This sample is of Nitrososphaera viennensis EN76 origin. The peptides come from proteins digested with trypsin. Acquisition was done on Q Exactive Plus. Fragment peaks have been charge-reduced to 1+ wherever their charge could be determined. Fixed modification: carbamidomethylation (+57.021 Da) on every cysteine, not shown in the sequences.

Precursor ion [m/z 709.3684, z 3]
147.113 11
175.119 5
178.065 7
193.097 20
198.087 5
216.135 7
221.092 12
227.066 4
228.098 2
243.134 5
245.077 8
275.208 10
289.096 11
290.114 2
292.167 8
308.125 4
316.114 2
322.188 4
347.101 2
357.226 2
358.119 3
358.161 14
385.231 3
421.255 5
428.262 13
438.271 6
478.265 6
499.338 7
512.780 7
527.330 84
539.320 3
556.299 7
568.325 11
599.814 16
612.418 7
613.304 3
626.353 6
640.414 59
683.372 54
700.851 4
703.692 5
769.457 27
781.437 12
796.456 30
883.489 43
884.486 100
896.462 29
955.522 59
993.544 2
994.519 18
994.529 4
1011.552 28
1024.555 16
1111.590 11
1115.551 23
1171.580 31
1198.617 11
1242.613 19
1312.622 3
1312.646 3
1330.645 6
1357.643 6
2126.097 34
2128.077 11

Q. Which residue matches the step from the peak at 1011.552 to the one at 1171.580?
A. Delta = 160.028; match: cysteine (C) with carbamidomethylation (residue mass 160.031).

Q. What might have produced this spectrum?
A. RSLAVIEDACQSLGSTYKK
Certainty: 0.99

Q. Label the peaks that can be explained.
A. y1 147.113, int. ED-H2O 227.066, int. IE 243.134, int. ED 245.077, y2 275.208, int. CQ 289.096, int. YK 292.167, int. EDA 316.114, int. DAC 347.101, b3 357.226, int. IED 358.161, b7(2+) 385.231, b4 428.262, y3 438.271, b9(2+) 478.265, a5 499.338, b5 527.330, y4 539.320, a6 612.418, b11-H2O(2+) 613.304, y5 626.353, b6 640.414, y6 683.372, prec-NH3(3+) 703.692, b7 769.457, y7 796.456, y8 883.489, b8 884.486, b9 955.522, y9-H2O 993.544, y9-NH3 994.519, y9 1011.552, b10 1115.551, y10 1171.580, y11 1242.613, b12-H2O 1312.622, b12 1330.645, y12 1357.643, prec 2126.097